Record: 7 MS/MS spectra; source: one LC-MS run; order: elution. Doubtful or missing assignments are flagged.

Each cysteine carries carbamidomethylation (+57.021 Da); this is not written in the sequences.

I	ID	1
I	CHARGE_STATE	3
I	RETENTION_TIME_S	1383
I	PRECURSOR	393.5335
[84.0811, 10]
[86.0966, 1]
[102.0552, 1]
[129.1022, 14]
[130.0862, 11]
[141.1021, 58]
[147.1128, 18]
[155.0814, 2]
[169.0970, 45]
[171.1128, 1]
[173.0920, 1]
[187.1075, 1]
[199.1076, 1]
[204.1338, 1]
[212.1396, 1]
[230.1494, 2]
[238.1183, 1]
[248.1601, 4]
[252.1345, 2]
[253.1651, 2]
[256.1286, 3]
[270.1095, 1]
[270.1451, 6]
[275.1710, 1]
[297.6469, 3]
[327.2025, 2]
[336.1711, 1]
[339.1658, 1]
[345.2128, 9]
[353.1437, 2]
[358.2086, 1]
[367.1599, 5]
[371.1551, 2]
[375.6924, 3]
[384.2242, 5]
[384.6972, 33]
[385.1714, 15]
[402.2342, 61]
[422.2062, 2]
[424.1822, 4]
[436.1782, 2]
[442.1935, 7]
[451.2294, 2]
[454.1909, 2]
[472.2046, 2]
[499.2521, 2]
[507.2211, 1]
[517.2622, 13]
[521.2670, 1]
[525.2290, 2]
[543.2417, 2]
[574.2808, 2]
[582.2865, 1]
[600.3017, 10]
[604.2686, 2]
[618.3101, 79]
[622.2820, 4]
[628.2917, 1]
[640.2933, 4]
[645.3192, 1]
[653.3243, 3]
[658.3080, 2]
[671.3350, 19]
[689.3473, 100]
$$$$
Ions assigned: [(147.1128, "y1"), (129.1022, "y1-H2O"), (130.0862, "y1-NH3"), (84.0811, "K-NH3 immonium"), (422.2062, "y4"), (187.1075, "y2-NH3"), (275.1710, "y3"), (102.0552, "E immonium"), (358.2086, "y4-CH4SO"), (204.1338, "y2")]
Best hit: KWDVEVM(+15.99)AGK
Match confidence: fairly confident
Molecular formula: C52H83N13O16S; Error: -1.2 ppm; Neutral mass: 1177.579 Da

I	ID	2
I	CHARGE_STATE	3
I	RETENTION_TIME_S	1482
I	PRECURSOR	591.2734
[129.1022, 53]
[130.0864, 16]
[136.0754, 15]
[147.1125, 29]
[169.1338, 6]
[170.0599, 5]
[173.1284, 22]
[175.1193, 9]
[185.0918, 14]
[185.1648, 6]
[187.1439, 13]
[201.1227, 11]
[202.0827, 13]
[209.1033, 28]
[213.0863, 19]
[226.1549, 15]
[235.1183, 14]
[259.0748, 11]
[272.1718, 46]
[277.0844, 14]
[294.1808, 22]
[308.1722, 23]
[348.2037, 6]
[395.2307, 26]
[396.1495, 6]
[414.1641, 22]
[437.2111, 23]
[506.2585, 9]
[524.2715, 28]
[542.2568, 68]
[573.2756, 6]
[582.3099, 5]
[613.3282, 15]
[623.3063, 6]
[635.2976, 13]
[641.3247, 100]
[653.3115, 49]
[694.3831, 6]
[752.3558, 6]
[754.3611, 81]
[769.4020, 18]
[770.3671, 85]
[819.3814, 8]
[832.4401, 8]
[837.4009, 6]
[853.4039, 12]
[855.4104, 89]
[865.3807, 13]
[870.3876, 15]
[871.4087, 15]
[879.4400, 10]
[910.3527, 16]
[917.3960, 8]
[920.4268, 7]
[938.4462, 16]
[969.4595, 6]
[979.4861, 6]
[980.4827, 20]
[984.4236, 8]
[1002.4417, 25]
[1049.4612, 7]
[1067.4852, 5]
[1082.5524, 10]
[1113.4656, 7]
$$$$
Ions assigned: [(641.3247, "b7"), (855.4104, "y7"), (770.3671, "b8"), (754.3611, "y6"), (542.2568, "b6"), (129.1022, "y1-H2O"), (653.3115, "y5"), (147.1125, "y1"), (524.2715, "y4"), (395.2307, "y3"), (1002.4417, "y8"), (414.1641, "internal PSGGD"), (294.1808, "y2"), (130.0864, "y1-NH3"), (938.4462, "y8-CH4SO"), (613.3282, "a7"), (226.1549, "b2"), (277.0844, "internal EM(+15.99)"), (185.0918, "internal PS"), (635.2976, "y5-H2O"), (202.0827, "internal SGG"), (853.4039, "b9-CH4SO"), (259.0748, "internal EM(+15.99)-H2O"), (506.2585, "y4-H2O"), (917.3960, "b9"), (1113.4656, "y9-H2O"), (837.4009, "y7-H2O"), (752.3558, "b8-H2O"), (1067.4852, "y9-CH4SO")]
Best hit: KPSGGDVEM(+15.99)TTEETFK
Match confidence: confident
Molecular formula: C74H118N18O30S; Error: +0.1 ppm; Neutral mass: 1770.798 Da

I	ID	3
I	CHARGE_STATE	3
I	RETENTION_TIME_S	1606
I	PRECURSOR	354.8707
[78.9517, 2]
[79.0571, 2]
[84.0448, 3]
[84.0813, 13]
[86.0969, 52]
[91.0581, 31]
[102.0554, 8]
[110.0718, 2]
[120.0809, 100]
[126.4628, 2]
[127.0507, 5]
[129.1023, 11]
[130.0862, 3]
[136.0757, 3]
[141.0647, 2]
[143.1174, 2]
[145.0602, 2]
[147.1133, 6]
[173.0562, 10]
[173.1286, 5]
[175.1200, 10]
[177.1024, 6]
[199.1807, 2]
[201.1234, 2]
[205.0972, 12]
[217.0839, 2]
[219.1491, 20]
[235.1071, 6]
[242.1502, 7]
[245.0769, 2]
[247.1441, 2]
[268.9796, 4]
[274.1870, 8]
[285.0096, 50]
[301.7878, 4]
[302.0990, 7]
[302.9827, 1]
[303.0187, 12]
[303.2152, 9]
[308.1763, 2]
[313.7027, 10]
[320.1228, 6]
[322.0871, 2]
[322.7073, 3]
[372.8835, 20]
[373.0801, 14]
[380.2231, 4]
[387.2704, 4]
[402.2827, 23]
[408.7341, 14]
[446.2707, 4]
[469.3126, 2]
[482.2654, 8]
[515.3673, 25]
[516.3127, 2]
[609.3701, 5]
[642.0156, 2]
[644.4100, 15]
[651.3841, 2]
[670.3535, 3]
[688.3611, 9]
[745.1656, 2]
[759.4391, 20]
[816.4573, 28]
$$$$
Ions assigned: no assignments
Best hit: unassigned
Neutral mass: 1061.590 Da

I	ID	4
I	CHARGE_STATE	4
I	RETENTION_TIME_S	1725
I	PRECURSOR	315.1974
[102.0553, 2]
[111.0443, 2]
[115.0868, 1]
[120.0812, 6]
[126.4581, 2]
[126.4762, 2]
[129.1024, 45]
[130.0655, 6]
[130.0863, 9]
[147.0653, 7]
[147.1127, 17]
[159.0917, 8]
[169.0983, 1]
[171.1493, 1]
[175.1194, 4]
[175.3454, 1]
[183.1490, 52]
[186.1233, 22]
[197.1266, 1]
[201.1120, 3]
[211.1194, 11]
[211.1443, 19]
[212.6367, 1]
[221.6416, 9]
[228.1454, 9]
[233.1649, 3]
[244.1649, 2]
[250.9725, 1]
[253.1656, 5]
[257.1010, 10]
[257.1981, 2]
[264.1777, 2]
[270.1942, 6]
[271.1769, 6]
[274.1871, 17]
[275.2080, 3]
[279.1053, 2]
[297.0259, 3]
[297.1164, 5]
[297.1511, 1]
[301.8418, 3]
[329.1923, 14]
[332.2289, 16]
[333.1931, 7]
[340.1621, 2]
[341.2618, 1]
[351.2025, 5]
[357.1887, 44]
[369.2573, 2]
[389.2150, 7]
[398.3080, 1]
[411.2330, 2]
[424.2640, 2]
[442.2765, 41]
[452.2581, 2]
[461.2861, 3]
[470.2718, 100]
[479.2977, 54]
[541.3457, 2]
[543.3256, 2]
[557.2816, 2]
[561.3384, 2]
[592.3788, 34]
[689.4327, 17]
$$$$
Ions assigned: [(470.2718, "b4"), (479.2977, "y4"), (183.1490, "internal PL-CO"), (129.1024, "y1-H2O"), (357.1887, "b3"), (442.2765, "a4"), (592.3788, "y5"), (186.1233, "internal GK"), (211.1443, "internal PL"), (689.4327, "y6"), (147.1127, "y1"), (332.2289, "y3"), (329.1923, "a3"), (211.1194, "b2-NH3"), (228.1454, "b2"), (130.0863, "y1-NH3"), (333.1931, "internal FGK"), (120.0812, "F immonium"), (275.2080, "y2"), (461.2861, "y4-H2O"), (452.2581, "b4-H2O"), (102.0553, "E immonium"), (340.1621, "b3-NH3"), (257.1981, "y2-H2O"), (543.3256, "internal PLFGK"), (197.1266, "internal VP")]
Best hit: ARELVPLFGKK
Match confidence: confident
Molecular formula: C59H100N16O14; Error: +0.0 ppm; Neutral mass: 1256.760 Da

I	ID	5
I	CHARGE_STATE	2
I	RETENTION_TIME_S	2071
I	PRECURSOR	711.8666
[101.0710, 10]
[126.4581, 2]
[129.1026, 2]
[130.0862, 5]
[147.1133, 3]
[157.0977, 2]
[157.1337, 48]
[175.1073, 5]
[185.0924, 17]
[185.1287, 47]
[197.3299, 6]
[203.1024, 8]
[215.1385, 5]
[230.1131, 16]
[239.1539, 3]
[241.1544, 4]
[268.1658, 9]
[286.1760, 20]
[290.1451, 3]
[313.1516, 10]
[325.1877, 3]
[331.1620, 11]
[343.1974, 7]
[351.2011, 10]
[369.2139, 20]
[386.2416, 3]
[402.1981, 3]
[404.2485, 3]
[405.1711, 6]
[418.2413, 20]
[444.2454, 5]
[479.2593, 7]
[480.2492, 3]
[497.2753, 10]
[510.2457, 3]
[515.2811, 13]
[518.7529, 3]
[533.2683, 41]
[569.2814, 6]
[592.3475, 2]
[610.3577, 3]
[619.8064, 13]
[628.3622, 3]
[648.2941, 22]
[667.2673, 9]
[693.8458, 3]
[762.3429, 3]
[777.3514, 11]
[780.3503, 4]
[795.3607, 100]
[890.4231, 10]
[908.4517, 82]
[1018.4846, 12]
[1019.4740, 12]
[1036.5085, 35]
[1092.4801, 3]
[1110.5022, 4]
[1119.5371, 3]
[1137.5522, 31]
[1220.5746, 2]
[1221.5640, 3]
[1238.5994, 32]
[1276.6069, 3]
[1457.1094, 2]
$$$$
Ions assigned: [(795.3607, "y6"), (908.4517, "y7"), (157.1337, "a2"), (185.1287, "b2"), (533.2683, "y4"), (1036.5085, "y8"), (1238.5994, "y10"), (1137.5522, "y9"), (648.2941, "y5"), (286.1760, "b3"), (418.2413, "y3"), (369.2139, "b4-H2O"), (185.0924, "internal TT-H2O"), (230.1131, "internal TQ"), (515.2811, "b5"), (619.8064, "y10++"), (1018.4846, "y8-H2O"), (1019.4740, "y8-NH3"), (331.1620, "internal TTQ"), (777.3514, "y6-H2O"), (313.1516, "internal TTQ-H2O"), (497.2753, "b5-H2O"), (101.0710, "Q immonium"), (890.4231, "y7-H2O"), (268.1658, "b3-H2O"), (203.1024, "internal TT"), (343.1974, "internal TQI"), (569.2814, "y9++"), (130.0862, "y1-NH3"), (444.2454, "internal LTTQ"), (175.1073, "internal TT-CO"), (215.1385, "internal LT"), (628.3622, "b6"), (610.3577, "b6-H2O"), (518.7529, "y8++"), (510.2457, "y8-NH3++"), (1221.5640, "y10-NH3"), (1276.6069, "b11"), (325.1877, "internal TQI-H2O"), (1119.5371, "y9-H2O"), (147.1133, "y1"), (1220.5746, "y10-H2O"), (129.1026, "y1-H2O")]
Best hit: ALTTQIFDDRDK
Match confidence: confident
Molecular formula: C61H99N17O22; Error: +2.5 ppm; Neutral mass: 1421.719 Da

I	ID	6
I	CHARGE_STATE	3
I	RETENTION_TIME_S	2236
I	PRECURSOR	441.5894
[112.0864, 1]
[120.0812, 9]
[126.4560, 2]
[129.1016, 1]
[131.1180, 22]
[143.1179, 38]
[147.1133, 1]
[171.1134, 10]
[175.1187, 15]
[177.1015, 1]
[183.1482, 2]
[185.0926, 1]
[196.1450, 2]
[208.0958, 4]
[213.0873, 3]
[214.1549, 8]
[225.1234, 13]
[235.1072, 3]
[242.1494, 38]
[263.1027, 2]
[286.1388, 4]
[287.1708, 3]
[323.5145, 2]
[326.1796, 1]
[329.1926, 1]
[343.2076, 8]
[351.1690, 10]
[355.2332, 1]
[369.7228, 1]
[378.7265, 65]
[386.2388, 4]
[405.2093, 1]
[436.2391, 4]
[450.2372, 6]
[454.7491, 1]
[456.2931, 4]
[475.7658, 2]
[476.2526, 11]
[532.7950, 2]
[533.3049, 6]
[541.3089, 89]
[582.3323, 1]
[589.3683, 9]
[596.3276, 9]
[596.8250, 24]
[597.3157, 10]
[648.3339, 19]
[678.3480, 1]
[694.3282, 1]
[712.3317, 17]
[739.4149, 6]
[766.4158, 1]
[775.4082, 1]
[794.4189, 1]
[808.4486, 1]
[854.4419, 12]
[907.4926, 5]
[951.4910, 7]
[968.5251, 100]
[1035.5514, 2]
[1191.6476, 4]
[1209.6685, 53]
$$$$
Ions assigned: [(968.5251, "y9"), (541.3089, "y10++"), (378.7265, "y7++"), (1209.6685, "y11"), (242.1494, "b2"), (596.8250, "y11-NH3++"), (175.1187, "y1"), (225.1234, "b2-NH3"), (854.4419, "y8-NH3"), (476.2526, "y9-NH3++"), (596.3276, "y11-H2O++"), (214.1549, "a2"), (343.2076, "y3"), (951.4910, "y9-NH3"), (739.4149, "y7-NH3"), (436.2391, "y8++"), (456.2931, "y4"), (1191.6476, "y11-H2O"), (213.0873, "internal PD"), (475.7658, "y9-H2O++"), (532.7950, "y10-NH3++"), (323.5145, "y9+++"), (185.0926, "internal PD-CO"), (369.7228, "y7-H2O++"), (112.0864, "R-NH3 immonium"), (326.1796, "y3-NH3"), (355.2332, "b3")]
Best hit: IQLPDGSRLPAR
Match confidence: confident
Molecular formula: C57H99N19O17; Error: -0.2 ppm; Neutral mass: 1321.746 Da
Probable second peptide in the scan: GLDFVGM(+15.99)K/2 at m/z 441.72, with y1 147.1133, b2 171.1134, b3 286.1388, y3 351.1690, y4 450.2372, y6 712.3317

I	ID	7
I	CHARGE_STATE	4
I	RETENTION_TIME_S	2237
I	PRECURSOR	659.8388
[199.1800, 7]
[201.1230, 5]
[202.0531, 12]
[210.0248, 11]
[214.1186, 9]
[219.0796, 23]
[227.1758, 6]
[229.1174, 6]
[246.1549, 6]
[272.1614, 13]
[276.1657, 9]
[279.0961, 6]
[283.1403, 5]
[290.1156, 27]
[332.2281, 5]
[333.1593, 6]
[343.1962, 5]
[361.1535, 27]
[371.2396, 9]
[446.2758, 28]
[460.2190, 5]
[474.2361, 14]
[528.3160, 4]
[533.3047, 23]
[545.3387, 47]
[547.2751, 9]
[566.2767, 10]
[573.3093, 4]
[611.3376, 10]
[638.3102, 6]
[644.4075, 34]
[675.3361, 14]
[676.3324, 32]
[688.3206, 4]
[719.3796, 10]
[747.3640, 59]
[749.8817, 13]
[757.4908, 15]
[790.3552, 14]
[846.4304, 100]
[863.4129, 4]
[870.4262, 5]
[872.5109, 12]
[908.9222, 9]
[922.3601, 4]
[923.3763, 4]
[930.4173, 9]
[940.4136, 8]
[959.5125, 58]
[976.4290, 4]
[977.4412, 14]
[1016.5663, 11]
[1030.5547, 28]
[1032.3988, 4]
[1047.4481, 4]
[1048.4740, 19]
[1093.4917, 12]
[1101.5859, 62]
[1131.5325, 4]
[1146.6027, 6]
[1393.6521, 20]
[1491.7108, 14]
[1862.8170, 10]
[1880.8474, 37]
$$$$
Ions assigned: [(545.3387, "y5"), (644.4075, "y6"), (446.2758, "y4"), (757.4908, "y7"), (1491.7108, "b14"), (272.1614, "internal GTI"), (872.5109, "y8"), (1016.5663, "y10"), (1862.8170, "b18-NH3"), (940.4136, "b18++"), (279.0961, "b2"), (343.1962, "internal GTIA"), (332.2281, "y3"), (528.3160, "y5-NH3"), (688.3206, "b13-NH3++"), (573.3093, "y11++"), (922.3601, "b8")]
Best hit: YDSTHGNFKGTIAVEGSDLVVNGKK
Match confidence: fairly confident
Molecular formula: C115H182N32O39; Error: +0.7 ppm; Neutral mass: 2635.326 Da

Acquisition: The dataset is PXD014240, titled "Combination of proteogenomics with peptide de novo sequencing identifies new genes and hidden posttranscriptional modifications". Organism of origin: Sordaria macrospora. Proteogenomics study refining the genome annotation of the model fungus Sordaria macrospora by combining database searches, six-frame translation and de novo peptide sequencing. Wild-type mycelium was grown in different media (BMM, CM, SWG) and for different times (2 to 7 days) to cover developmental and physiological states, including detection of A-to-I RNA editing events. Digested with trypsin.